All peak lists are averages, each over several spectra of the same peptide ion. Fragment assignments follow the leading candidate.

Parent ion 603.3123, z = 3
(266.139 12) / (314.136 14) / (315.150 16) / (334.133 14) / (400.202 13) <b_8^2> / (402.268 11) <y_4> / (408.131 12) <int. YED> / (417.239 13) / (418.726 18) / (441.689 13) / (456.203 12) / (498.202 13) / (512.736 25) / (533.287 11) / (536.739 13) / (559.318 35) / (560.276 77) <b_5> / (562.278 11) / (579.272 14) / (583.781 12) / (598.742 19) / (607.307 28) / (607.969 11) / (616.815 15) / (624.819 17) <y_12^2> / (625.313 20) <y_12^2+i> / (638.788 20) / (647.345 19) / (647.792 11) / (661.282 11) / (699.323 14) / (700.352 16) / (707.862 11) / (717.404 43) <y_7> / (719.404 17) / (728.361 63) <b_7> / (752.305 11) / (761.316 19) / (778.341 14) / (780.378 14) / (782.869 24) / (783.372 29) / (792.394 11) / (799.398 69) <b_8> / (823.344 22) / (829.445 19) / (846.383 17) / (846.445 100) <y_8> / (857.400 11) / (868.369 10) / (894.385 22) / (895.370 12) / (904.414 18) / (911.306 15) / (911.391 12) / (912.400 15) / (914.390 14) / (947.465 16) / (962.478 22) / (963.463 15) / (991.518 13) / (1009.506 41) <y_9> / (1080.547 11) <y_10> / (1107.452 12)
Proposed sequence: PEHPVPAAYEDSLAALK (0.90)
Mods: none
Calculated monoisotopic mass: 1806.9152 Da
Share of listed intensity explained: 37%

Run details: The sample was taken from Zea mays. Dissociation method: CID.